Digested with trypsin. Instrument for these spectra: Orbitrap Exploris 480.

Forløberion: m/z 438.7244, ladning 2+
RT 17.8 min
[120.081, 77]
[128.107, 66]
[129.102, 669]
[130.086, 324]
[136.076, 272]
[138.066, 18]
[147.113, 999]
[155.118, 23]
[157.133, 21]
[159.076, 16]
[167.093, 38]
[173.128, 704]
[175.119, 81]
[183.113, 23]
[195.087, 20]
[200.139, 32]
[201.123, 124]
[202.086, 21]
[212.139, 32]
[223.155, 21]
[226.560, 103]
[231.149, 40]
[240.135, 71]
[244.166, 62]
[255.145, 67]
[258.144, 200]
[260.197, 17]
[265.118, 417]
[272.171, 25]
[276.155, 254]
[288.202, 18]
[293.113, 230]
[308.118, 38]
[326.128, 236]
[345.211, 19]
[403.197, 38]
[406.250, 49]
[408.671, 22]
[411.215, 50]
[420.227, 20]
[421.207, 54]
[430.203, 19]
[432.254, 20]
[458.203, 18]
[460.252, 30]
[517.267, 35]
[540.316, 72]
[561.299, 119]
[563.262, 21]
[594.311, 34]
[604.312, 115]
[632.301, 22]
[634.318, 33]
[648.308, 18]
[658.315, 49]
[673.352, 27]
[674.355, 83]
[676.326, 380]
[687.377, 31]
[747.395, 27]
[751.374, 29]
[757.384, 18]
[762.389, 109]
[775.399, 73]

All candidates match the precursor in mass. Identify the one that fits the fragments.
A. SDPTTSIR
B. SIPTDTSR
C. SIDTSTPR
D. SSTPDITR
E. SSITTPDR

Select C (SIDTSTPR). Number of matched b and y ions: 2 for A, 3 for B, 6 for C, 1 for D and 1 for E.

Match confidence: very high, 98%
Fragment matches: a2 (173.128) | y6 (676.326) | b2 (201.123) | y5 (561.299) | y1 (175.119) | y2-NH3 (255.145) | y6-H2O (658.315) | y4 (460.252) | y2 (272.171) | b2-H2O (183.113)